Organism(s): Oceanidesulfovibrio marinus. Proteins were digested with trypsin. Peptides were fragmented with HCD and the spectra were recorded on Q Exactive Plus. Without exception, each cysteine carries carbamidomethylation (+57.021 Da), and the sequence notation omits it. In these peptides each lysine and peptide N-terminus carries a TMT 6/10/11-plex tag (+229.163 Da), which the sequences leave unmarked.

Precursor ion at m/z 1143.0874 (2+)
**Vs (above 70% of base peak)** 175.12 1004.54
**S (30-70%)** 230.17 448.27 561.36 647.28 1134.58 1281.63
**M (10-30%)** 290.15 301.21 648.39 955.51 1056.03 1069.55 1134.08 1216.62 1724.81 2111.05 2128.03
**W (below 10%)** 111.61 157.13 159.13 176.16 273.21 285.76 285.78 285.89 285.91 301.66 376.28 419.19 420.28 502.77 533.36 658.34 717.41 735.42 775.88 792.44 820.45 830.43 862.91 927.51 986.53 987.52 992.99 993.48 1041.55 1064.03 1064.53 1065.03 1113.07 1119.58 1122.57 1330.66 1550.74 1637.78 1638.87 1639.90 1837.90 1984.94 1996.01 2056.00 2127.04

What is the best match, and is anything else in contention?
- AFISSGYNPDKPMEDR - 99%

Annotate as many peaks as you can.
y1 = 175.12 | tag ion = 230.17 | a1 = 273.21 | y2 = 290.15 | b1 = 301.21 | y3 = 419.19 | a2 = 420.28 | b2 = 448.27 | a3 = 533.36 | b3 = 561.36 | y5 = 647.28 | b4 = 648.39 | b5-18 = 717.41 | b5 = 735.42 | y11(2+) = 775.88 | b6 = 792.44 | y13(2+) = 862.91 | a7 = 927.51 | b7 = 955.51 | y6-18 = 986.53 | y6-17 = 987.52 | y15(2+) = 992.99 | y15(2+) isotope = 993.48 | y6 = 1004.54 | b15(2+) = 1056.03 | b8 = 1069.55 | precursor-18(2+) = 1134.08 | precursor-17(2+) = 1134.58 | y8 = 1216.62 | b10 = 1281.63 | y9 = 1330.66 | y11 = 1550.74 | y12 = 1637.78 | y13 = 1724.81 | y14 = 1837.90 | b14 = 1996.01 | b15 = 2111.05

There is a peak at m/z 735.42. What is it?
Ion b5 is the peak at m/z 735.42: the first 5 residues (AFISS), charge 1+.

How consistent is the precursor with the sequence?
The theoretical m/z is 1143.0855, which gives an error of +1.7 ppm.

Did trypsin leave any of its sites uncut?
The peptide contains none.

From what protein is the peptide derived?
Dissimilatory-type sulfite reductase subunit beta (dsrB, A0A6P1ZKV4), residues 2 to 17.